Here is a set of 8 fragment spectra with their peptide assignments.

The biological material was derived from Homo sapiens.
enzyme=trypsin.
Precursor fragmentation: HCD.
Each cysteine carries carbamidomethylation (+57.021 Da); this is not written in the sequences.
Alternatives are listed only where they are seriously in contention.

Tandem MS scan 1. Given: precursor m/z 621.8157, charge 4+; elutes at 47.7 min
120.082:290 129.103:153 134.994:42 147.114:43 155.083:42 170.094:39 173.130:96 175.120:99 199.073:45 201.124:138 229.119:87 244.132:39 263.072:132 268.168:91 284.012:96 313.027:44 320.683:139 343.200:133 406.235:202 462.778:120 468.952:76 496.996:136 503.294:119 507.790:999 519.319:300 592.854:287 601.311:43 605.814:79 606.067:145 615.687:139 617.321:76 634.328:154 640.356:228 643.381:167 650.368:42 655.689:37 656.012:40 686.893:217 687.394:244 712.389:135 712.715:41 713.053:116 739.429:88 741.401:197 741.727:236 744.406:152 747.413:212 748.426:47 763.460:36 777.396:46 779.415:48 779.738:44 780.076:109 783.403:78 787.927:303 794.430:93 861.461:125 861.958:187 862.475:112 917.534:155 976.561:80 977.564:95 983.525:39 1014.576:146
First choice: M(ox)DSGLDKFSDSTFLLPSRPAQR
Certainty: very high, 99%
Fragment assignments:
120.082 immonium F
175.120 y1
199.073 b2-CH4SO
263.072 b2
406.235 y7²⁺
462.778 y8²⁺
519.319 y9²⁺
592.854 y10²⁺
605.814 prec-CH4SO⁴⁺
606.067 prec-CH4SO⁴⁺+i
617.321 prec-H2O⁴⁺
643.381 y11²⁺
655.689 y17³⁺
686.893 y12²⁺
687.394 y12²⁺+i
712.389 y19³⁺
741.401 y20³⁺
744.406 y13²⁺
779.415 y14-NH3²⁺
779.738 y21³⁺
780.076 y21³⁺+i
787.927 y14²⁺
794.430 y7-NH3
861.461 y15²⁺
861.958 y15²⁺+i

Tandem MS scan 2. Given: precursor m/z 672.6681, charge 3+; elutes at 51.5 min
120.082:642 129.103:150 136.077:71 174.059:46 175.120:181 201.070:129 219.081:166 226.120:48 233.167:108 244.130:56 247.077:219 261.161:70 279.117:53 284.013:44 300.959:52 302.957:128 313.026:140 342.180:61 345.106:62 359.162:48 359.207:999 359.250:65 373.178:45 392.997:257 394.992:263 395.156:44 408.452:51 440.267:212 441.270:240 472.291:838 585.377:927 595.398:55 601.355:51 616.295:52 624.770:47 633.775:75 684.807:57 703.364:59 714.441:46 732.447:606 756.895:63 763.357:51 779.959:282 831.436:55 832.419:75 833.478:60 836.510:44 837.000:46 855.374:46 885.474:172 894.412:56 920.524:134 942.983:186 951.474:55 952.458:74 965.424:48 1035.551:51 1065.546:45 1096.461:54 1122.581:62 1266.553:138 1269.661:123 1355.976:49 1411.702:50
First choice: MDSGLDKFSDSTFLLPSR
Certainty: very high, 99%
Fragment assignments:
120.082 immonium F
175.120 y1
219.081 a2
233.167 int(FL-CO)
244.130 int(DK)
247.077 b2
261.161 int(FL)
342.180 y3-NH3
359.207 y3
472.291 y4
585.377 y5
633.775 b12-H2O²⁺
714.441 y6-H2O
732.447 y6
756.895 y13²⁺
885.474 y16²⁺
894.412 b8
920.524 y8
942.983 y17²⁺
1035.551 y9
1096.461 b10
1122.581 y10
1266.553 b12-H2O
1269.661 y11

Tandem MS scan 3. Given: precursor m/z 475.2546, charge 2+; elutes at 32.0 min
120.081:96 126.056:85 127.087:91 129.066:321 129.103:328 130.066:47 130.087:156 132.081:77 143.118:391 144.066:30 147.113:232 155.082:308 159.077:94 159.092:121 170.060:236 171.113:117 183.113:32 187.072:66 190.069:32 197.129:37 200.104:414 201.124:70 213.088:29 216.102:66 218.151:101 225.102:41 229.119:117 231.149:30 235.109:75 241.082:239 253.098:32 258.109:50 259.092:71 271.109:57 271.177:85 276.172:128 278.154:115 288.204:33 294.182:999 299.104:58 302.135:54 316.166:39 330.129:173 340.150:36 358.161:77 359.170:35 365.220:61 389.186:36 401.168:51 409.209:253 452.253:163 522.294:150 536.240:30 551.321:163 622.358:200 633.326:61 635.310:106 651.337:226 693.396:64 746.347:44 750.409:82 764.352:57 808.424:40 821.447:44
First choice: GAAVEIN(deam)FK
Certainty: very high, 99%
Fragment assignments:
120.081 immonium F
129.066 b2
129.103 y1-H2O
130.087 y1-NH3
147.113 y1
200.104 b3
276.172 y2-H2O
294.182 y2
340.150 int(EIN(deam)-H2O)
358.161 int(EIN(deam))
409.209 y3
522.294 y4
633.326 y5-H2O
651.337 y5
750.409 y6
821.447 y7

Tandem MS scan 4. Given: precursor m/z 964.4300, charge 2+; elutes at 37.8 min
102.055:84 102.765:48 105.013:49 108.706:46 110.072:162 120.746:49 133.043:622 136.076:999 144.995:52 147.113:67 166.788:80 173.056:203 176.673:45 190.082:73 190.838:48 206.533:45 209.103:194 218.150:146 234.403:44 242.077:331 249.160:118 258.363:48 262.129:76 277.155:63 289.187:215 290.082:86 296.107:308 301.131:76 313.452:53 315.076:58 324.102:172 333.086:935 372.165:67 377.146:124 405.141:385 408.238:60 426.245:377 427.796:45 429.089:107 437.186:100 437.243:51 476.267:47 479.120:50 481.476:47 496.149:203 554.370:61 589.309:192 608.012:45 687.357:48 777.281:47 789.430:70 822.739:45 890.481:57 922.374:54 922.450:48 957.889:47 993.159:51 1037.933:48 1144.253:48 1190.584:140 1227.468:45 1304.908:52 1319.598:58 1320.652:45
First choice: (carb)-ECYLEGDQTSLYHAAK
Certainty: very high, 99%
Fragment assignments:
102.055 immonium E
110.072 immonium H
133.043 immonium C(cam)
136.076 immonium Y
147.113 y1
173.056 b1
209.103 int(HA)
218.150 y2
249.160 int(YL-CO)
277.155 int(YL)
289.187 y3
296.107 int(CY-CO)
301.131 int(YH)
315.076 b2-H2O
324.102 int(CY)
333.086 b2
372.165 int(YHA)
408.238 y4-H2O
426.245 y4
437.186 int(CYL)
496.149 b3
589.309 y5
777.281 b6-H2O
789.430 y7
890.481 y8
1190.584 y11

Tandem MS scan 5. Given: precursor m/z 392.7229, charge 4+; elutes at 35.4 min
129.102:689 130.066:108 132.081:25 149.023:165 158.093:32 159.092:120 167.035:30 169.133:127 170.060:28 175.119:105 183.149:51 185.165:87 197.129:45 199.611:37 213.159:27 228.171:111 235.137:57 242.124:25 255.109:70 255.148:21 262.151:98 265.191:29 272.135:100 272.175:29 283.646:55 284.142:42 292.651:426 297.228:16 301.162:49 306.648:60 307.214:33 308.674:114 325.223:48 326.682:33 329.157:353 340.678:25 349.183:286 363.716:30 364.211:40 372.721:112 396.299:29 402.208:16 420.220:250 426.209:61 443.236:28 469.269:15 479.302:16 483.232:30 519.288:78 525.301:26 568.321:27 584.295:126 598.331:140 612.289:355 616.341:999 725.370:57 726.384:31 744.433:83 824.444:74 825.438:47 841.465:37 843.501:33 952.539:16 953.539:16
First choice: DRGPWIVKPVASSR
Certainty: very high, 99%
Fragment assignments:
158.093 y1-NH3
159.092 immonium W
169.133 int(PV-CO)
175.119 y1
185.165 int(IV-CO)
197.129 int(PV)
213.159 int(IV)
228.171 int(VK)
255.109 b2-NH3
262.151 y2
272.135 b2
284.142 int(PW)
301.162 a3
306.648 b5²⁺
308.674 y6²⁺
325.223 int(VKP)
329.157 b3
349.183 y3
363.716 y7-H2O²⁺
364.211 y7-NH3²⁺
372.721 y7²⁺
402.208 y4-H2O
420.220 y4
426.209 b4
519.288 y5
525.301 b9²⁺
584.295 a5
598.331 y6-H2O
612.289 b5
616.341 y6
725.370 b6
744.433 y7
824.444 b7
843.501 y8
952.539 b8
953.539 b8+i

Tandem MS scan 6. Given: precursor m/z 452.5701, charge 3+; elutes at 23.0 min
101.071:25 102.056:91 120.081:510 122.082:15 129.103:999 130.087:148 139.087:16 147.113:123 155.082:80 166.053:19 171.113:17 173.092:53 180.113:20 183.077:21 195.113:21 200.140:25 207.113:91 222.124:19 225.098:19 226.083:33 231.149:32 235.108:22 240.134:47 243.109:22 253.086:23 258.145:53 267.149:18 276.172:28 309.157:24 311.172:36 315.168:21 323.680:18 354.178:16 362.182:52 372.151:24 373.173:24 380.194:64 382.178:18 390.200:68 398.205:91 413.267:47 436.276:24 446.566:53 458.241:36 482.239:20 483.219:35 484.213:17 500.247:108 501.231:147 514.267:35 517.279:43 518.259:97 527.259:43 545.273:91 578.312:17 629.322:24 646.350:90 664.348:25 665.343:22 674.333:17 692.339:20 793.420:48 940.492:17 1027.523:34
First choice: EAKSFFKQNEK
Certainty: very high, 99%
Fragment assignments:
101.071 immonium Q
102.056 a1
120.081 immonium F
129.103 y1-H2O
130.087 y1-NH3
147.113 y1
173.092 a2
183.077 b2-H2O
200.140 int(AK)
207.113 int(SF-CO)
235.108 int(SF)
243.109 int(QN)
258.145 y2-H2O
276.172 int(FK)
311.172 b3-H2O
315.168 y5-NH3²⁺
323.680 y5²⁺
372.151 int(QNE)
373.173 y3-NH3
382.178 int(SFF)
390.200 y3
398.205 b4-H2O
446.566 prec-H2O³⁺
500.247 y4-H2O
501.231 y4-NH3
514.267 y8²⁺
518.259 y4
545.273 b5-H2O
578.312 y9²⁺
629.322 y5-NH3
646.350 y5
692.339 b6-H2O
793.420 y6
940.492 y7
1027.523 y8

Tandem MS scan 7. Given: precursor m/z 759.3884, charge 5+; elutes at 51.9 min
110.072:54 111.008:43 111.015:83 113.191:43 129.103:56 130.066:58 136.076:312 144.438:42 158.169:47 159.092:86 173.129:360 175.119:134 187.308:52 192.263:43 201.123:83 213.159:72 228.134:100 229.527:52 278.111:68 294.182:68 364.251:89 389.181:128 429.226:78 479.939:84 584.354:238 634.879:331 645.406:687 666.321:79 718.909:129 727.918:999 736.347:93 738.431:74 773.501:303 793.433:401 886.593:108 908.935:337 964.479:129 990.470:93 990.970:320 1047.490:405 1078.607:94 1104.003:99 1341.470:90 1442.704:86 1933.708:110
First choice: SILTAHGFHEVHPSSTDYNLMWTGSHLKPFLLR as its M+1 isotope
Certainty: high, 90%
Fragment assignments:
110.072 immonium H
136.076 immonium Y
159.092 immonium W
173.129 a2
175.119 y1
201.123 b2
228.134 int(NL)
584.354 y10²⁺
634.879 y11²⁺
645.406 y5
718.909 y12-H2O²⁺
727.918 y12²⁺
736.347 b20³⁺
773.501 y6
793.433 y13²⁺
886.593 y7
908.935 b17²⁺
990.470 b18²⁺
990.970 b18²⁺+i
1047.490 b19²⁺

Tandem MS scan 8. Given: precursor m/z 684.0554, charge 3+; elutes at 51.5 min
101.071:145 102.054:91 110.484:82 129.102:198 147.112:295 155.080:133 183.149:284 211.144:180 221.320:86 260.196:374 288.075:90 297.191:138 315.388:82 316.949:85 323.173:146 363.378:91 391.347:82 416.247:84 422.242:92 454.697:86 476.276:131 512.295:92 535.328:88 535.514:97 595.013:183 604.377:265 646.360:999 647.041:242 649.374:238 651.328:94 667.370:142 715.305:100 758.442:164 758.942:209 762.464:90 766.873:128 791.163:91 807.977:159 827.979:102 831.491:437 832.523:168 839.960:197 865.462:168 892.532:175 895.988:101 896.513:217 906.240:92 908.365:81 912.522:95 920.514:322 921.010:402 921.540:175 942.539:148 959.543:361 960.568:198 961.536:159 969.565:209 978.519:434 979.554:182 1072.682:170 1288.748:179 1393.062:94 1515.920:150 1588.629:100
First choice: LPGPAVNLSEIQNIKSELK
Certainty: very high, 99%
Fragment assignments:
101.071 immonium Q
102.054 immonium E
129.102 y1-H2O
147.112 y1
183.149 a2
211.144 b2
260.196 y2
323.173 int(PGPA)
416.247 y7²⁺
422.242 int(PGPAV)
476.276 y4
535.328 b6
604.377 y5
646.360 y18³⁺
649.374 b7
762.464 b8
831.491 y7
895.988 b17²⁺
920.514 y17²⁺
921.010 y17²⁺+i
942.539 y8-NH3
959.543 y8
978.519 b10